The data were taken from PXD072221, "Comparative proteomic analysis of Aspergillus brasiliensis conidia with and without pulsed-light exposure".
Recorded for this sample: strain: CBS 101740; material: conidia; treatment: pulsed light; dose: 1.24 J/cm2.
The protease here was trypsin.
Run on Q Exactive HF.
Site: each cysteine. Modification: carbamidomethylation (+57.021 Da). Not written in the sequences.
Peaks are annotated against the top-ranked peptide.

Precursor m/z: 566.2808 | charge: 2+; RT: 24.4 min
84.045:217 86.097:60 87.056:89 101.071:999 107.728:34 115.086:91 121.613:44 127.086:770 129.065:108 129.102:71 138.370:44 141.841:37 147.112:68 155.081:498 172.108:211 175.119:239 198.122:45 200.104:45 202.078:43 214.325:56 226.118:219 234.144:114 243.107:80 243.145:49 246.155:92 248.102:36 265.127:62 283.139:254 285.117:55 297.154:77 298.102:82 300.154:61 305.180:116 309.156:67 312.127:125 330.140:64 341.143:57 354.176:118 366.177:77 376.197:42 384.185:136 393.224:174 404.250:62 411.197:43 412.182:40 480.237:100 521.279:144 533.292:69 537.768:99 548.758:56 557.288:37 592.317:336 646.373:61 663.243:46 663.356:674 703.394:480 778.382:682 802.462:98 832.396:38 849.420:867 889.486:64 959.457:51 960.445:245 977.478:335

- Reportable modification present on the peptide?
  No, nothing to report.

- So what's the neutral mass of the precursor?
  1130.547 Da, obtained as 2 × (m/z − 1.00728).

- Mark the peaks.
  {"y1 +R": 175.119, "y2 +A": 246.155, "y3 +F": 393.224, "y4 +Q": 521.279, "y5 +A": 592.317, "y6 +A": 663.356, "y7 +D": 778.382, "y8 +A": 849.420, "y9 +Q": 977.478, "y10²⁺ +P": 537.768, "b2 +GP": 155.081, "b3 +Q": 283.139, "b4 +A": 354.176, "y3-NH3": 376.197, "y8-NH3": 832.396, "y9-NH3": 960.445, "y9-H2O²⁺": 480.237, "b3-H2O": 265.127, "a2": 127.086, "int. QA-CO": 172.108, "int. PQ-CO": 198.122, "int. QA": 200.104, "int. PQ": 226.118, "int. PQA": 297.154, "int. PQAD": 412.182, "Q-NH3 immonium": 84.045, "Q immonium": 101.071}

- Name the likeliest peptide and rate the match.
  GPQADAAQFAR
Est. probability: 0.99
Not ruled out: -

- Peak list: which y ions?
  y1, y2, y3, y4, y5, y6, y7, y8, y9 and y10.